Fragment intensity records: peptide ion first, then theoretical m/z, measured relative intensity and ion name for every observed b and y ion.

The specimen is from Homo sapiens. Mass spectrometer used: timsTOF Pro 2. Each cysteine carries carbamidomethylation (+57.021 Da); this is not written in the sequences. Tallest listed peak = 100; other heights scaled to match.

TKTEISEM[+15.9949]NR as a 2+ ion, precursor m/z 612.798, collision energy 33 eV
mz[331.198]=52 (b3)
mz[436.197]=21 (y3)
mz[460.240]=37 (b4)
mz[652.272]=35 (y5)
mz[765.356]=25 (y6)
mz[894.399]=5 (y7)
mz[995.446]=100 (y8)

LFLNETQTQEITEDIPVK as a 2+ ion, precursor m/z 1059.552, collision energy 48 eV
mz[261.160]=69 (b2)
mz[343.234]=54 (y3)
mz[374.244]=65 (b3)
mz[456.318]=49 (y4)
mz[488.287]=49 (b4)
mz[571.345]=51 (y5)
mz[617.329]=51 (b5)
mz[700.388]=28 (y6)
mz[718.377]=24 (b6)
mz[801.435]=46 (y7)
mz[846.436]=41 (b7)
mz[914.519]=33 (y8)
mz[947.483]=61 (b8)
mz[1043.562]=13 (y9)
mz[1075.542]=38 (b9)
mz[1171.620]=100 (y10)
mz[1204.584]=26 (b10)
mz[1272.668]=40 (y11)
mz[1317.668]=28 (b11)
mz[1400.727]=22 (y12)
mz[1418.716]=37 (b12)
mz[1501.774]=19 (y13)
mz[1630.817]=38 (y14)
mz[1662.786]=8 (b14)

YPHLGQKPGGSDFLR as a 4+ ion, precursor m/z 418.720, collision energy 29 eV
mz[261.123]=34 (b2)
mz[288.203]=20 (y2)
mz[398.182]=27 (b3)
mz[424.717]=33 (y8++)
mz[435.271]=22 (y3)
mz[489.761]=19 (b9++)
mz[550.298]=42 (y4)
mz[637.330]=28 (y5)
mz[637.846]=36 (y12++)
mz[694.352]=11 (y6)
mz[706.376]=29 (y13++)
mz[751.373]=30 (y7)
mz[848.426]=100 (y8)
mz[976.521]=14 (y9)
mz[1161.601]=9 (y11)

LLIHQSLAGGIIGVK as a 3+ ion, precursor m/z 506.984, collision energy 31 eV
mz[227.175]=3 (b2)
mz[246.181]=5 (y2)
mz[303.192]=33 (b5++)
mz[303.203]=1 (y3)
mz[322.211]=4 (y7++)
mz[340.259]=3 (b3)
mz[346.708]=3 (b6++)
mz[357.729]=4 (y8++)
mz[416.287]=16 (y4)
mz[467.279]=3 (b9++)
mz[477.318]=15 (b4)
mz[495.790]=2 (b10++)
mz[521.816]=7 (y11++)
mz[529.371]=5 (y5)
mz[552.332]=3 (b11++)
mz[586.392]=18 (y6)
mz[590.346]=16 (y12++)
mz[605.377]=20 (b5)
mz[637.385]=3 (b13++)
mz[643.414]=100 (y7)
mz[646.888]=13 (y13++)
mz[692.409]=39 (b6)
mz[703.430]=10 (y14++)
mz[714.451]=79 (y8)
mz[805.493]=17 (b7)
mz[827.535]=14 (y9)
mz[876.530]=7 (b8)
mz[914.567]=17 (y10)
mz[933.552]=2 (b9)
mz[990.573]=10 (b10)
mz[1042.625]=15 (y11)
mz[1103.657]=4 (b11)
mz[1179.684]=1 (y12)
mz[1216.741]=2 (b12)

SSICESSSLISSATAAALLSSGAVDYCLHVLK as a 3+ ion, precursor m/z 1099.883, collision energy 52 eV
mz[288.155]=100 (b3)
mz[305.208]=8 (y5++)
mz[359.265]=58 (y3)
mz[448.186]=66 (b4)
mz[496.324]=26 (y4)
mz[577.229]=69 (b5)
mz[664.261]=49 (b6)
mz[751.293]=52 (b7)
mz[838.325]=69 (b8)
mz[873.466]=72 (y16++)
mz[908.985]=55 (y17++)
mz[932.502]=57 (y7)
mz[951.409]=74 (b9)
mz[1030.546]=61 (y20++)
mz[1047.529]=28 (y8)
mz[1064.493]=29 (b10)
mz[1117.578]=72 (y22++)
mz[1146.598]=36 (y9)
mz[1151.525]=44 (b11)
mz[1174.120]=72 (y23++)
mz[1238.557]=53 (b12)
mz[1274.656]=40 (y11)
mz[1361.210]=48 (y27++)
mz[1361.688]=45 (y12)
mz[1448.720]=76 (y13)
mz[1505.747]=61 (y29++)
mz[1552.716]=67 (b16)
mz[1674.888]=8 (y15)

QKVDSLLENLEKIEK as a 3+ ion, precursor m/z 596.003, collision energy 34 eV
mz[389.239]=58 (y3)
mz[517.334]=61 (y4)
mz[558.288]=24 (b5)
mz[558.319]=100 (y9++)
mz[614.861]=63 (y10++)
mz[635.338]=42 (b11++)
mz[646.377]=57 (y5)
mz[671.372]=53 (b6)
mz[715.891]=55 (y12++)
mz[759.461]=40 (y6)
mz[765.425]=59 (y13++)
mz[820.449]=39 (b14++)
mz[829.472]=79 (y14++)
mz[873.504]=95 (y7)
mz[913.499]=72 (b8)
mz[1002.547]=41 (y8)
mz[1115.631]=53 (y9)

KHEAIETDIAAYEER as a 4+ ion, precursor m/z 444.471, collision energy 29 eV
mz[198.106]=4 (b3++)
mz[266.161]=43 (b2)
mz[304.162]=54 (y2)
mz[405.211]=31 (b7++)
mz[433.204]=94 (y3)
mz[462.725]=56 (b8++)
mz[466.241]=36 (b4)
mz[534.254]=48 (y9++)
mz[579.325]=88 (b5)
mz[596.267]=75 (y4)
mz[667.305]=74 (y5)
mz[708.367]=22 (b6)
mz[738.342]=54 (y6)
mz[809.415]=25 (b7)
mz[924.442]=100 (b8)
mz[966.453]=22 (y8)
mz[1037.526]=4 (b9)
mz[1179.600]=31 (b11)

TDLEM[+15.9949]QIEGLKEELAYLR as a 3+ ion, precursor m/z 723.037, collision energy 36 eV
mz[217.082]=100 (b2)
mz[288.203]=47 (y2)
mz[330.166]=42 (b3)
mz[451.266]=41 (y3)
mz[459.209]=43 (b4)
mz[511.287]=81 (y8++)
mz[522.303]=49 (y4)
mz[596.340]=47 (y10++)
mz[606.244]=49 (b5)
mz[635.388]=53 (y5)
mz[660.862]=55 (y11++)
mz[717.404]=63 (y12++)
mz[734.303]=34 (b6)
mz[764.430]=59 (y6)
mz[781.433]=22 (y13++)
mz[847.387]=37 (b7)
mz[854.951]=69 (y14++)
mz[893.473]=34 (y7)
mz[919.472]=71 (y15++)
mz[976.014]=58 (y16++)
mz[976.429]=24 (b8)
mz[1021.568]=70 (y8)
mz[1033.451]=59 (b9)
mz[1033.527]=51 (y17++)
mz[1134.652]=10 (y9)
mz[1146.535]=32 (b10)
mz[1191.673]=26 (y10)
mz[1320.716]=32 (y11)
mz[1433.800]=32 (y12)

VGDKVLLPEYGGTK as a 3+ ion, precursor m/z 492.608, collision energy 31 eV
mz[305.182]=20 (y3)
mz[362.203]=13 (y4)
mz[376.185]=48 (y7++)
mz[400.219]=13 (b4)
mz[489.269]=18 (y9++)
mz[499.287]=35 (b5)
mz[525.267]=34 (y5)
mz[612.372]=100 (b6)
mz[654.309]=37 (y6)
mz[725.456]=15 (b7)
mz[751.362]=76 (y7)
mz[864.446]=13 (y8)
mz[951.551]=24 (b9)
mz[977.530]=11 (y9)
mz[1076.599]=20 (y10)

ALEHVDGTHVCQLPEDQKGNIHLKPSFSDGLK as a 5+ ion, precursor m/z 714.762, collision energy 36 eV
mz[260.197]=31 (y2)
mz[314.171]=46 (b3)
mz[317.218]=65 (y3)
mz[425.719]=55 (y8++)
mz[432.245]=48 (y4)
mz[451.230]=30 (b4)
mz[480.730]=46 (b9++)
mz[489.766]=36 (y9++)
mz[519.277]=41 (y5)
mz[530.265]=41 (b10++)
mz[550.298]=34 (b5)
mz[610.280]=83 (b11++)
mz[665.325]=24 (b6)
mz[666.346]=58 (y6)
mz[671.380]=52 (y12++)
mz[674.309]=34 (b12++)
mz[722.347]=44 (b7)
mz[728.401]=38 (y13++)
mz[730.851]=48 (b13++)
mz[753.378]=41 (y7)
mz[756.912]=100 (y14++)
mz[820.960]=28 (y15++)
mz[823.394]=45 (b8)
mz[843.899]=38 (b15++)
mz[850.430]=70 (y8)
mz[884.989]=35 (y16++)
mz[901.412]=80 (b16++)
mz[942.502]=31 (y17++)
mz[960.453]=14 (b9)
mz[965.442]=38 (b17++)
mz[978.525]=35 (y9)
mz[1007.024]=4 (y18++)
mz[1029.489]=51 (b18++)
mz[1055.550]=22 (y19++)
mz[1059.522]=17 (b10)
mz[1091.609]=33 (y10)
mz[1171.563]=20 (b21++)
mz[1219.552]=21 (b11)
mz[1460.695]=25 (b13)